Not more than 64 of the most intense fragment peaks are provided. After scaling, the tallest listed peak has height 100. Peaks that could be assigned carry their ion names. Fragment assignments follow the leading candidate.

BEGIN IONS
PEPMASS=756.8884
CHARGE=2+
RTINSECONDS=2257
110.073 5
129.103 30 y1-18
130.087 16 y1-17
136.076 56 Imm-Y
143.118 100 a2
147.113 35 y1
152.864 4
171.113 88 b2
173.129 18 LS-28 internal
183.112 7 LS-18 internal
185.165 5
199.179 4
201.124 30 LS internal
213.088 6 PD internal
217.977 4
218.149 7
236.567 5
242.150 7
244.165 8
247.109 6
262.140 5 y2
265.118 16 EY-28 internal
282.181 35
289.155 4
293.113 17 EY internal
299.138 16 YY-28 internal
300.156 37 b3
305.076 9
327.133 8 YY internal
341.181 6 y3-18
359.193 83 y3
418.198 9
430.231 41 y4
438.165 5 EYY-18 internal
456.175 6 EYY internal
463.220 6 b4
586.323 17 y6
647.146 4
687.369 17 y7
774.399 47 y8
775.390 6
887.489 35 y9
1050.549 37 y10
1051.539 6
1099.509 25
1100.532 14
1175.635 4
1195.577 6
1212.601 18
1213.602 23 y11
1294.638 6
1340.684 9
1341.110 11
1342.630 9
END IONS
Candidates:
1) AVEYYLSTGVAPDK, 99%
Modifications: none
Monoisotopic mass: 1511.7508 Da
Mass error: +7.6 ppm
Matched intensity: 78%
Bond coverage: 11 of 13
From protein: chitinase (SMACR_06074, A0A8S8ZG41)
Protein's organism: Sordaria macrospora
Precursor neutral mass: 1511.762 Da
Stretches of unproven order: A1-V2, G9-V10

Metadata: The sample comes from Sordaria macrospora. The sample: genotype: wild type; medium: SWG medium. Digestion protease: trypsin. The fragmentation method was HCD, and the measurements were made on Q Exactive HF.